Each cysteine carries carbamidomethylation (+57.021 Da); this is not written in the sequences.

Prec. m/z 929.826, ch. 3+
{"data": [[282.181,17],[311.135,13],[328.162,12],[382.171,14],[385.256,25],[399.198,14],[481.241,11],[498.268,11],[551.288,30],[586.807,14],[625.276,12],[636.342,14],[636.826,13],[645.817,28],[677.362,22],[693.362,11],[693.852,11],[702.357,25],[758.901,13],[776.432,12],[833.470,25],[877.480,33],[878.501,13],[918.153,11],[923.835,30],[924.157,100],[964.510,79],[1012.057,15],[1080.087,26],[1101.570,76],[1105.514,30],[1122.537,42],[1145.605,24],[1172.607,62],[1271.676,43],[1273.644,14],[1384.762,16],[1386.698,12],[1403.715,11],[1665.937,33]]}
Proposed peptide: QAQAVMHEQVPALIVAHSTVYEPIR [secure, 99%]
Modified residues: none; Chemical formula: C124H199N35O36S; Calculated mass: 2786.4538 Da; Explained intensity: 87%; Cleavages seen: 15 of 24; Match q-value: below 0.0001; Protein: ABC transporter substrate-binding protein (GPY51_08030, A0A6L9JHH2); Species: Photorhabdus laumondii; Precursor neutral mass: 2786.456 Da; Residues the ladder does not order: Q1-Q3, H7-V10, P11-A12, Y21-E22, P23-R25
Fragment matches: int(PAL) = 282.181; b3-17 = 311.135; b3 = 328.162; b4-17 = 382.171; y3 = 385.256; b4 = 399.198; b5-17 = 481.241; b5 = 498.268; y9^2 = 551.288; y10^2 = 586.807; y11^2 = 636.342; b12^2 = 645.817; y5 = 677.362; b13-17^2 = 693.852; b13^2 = 702.357; b14^2 = 758.901; y6 = 776.432; y15^2 = 833.470; y7 = 877.480; precursor-17^3 = 924.157; y8 = 964.510; y19^2 = 1080.087; y9 = 1101.570; b10-17 = 1105.514; b10 = 1122.537; y20^2 = 1145.605; y10 = 1172.607; y11 = 1271.676; y12 = 1384.762; b13 = 1403.715; y15 = 1665.937

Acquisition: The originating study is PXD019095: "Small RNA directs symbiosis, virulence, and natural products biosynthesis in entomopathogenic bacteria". The sample comes from Photorhabdus laumondii. Peptides were generated by digestion with trypsin. Data acquired on Q Exactive.